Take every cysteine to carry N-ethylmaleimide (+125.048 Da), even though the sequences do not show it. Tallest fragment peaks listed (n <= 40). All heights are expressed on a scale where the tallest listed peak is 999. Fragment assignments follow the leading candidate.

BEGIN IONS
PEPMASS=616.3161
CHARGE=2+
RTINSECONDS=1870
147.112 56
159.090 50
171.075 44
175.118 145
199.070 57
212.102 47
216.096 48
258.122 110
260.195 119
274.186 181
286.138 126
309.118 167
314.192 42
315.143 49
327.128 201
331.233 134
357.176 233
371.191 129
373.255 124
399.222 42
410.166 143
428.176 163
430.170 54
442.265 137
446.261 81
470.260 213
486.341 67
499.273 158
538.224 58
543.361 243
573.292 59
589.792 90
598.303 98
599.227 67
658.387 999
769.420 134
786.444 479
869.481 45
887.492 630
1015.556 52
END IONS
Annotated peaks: y1 +R = 175.118, y2 +V = 274.186, y3 +V = 373.255, y4 +L = 486.341, y5 +G = 543.361, y6 +D = 658.387, y7 +Q = 786.444, y8 +T = 887.492, y9 +Q = 1015.556, y7-NH3 = 769.420, y8-H2O = 869.481, y9-H2O++ = 499.273, b2-H2O = 199.070, b3-H2O = 327.128, b4-H2O = 428.176, internal-SQ = 216.096, internal-DGL = 286.138
Best candidate: ESQTQDGLVVR, almost certain, 99%
PTMs: none
Calculated mass: 1230.6204 Da
Share of listed intensity explained: 63%
Bond coverage: 9 of 10
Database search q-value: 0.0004
Neutral mass: 1230.618 Da

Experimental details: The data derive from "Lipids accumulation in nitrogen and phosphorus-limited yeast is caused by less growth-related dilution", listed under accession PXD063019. Organisms in this study: Yarrowia lipolytica and Rhodotorula toruloides. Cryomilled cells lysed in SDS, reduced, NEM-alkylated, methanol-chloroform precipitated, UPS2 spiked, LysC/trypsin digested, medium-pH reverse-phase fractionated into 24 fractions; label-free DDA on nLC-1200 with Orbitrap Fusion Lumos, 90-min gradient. Conditions of this sample: strain: IFO0880; material: cells; method: label-free data-dependent acquisition, Orbitrap Fusion Lumos. Proteolysis was carried out with trypsin. MS/MS fragmentation: HCD.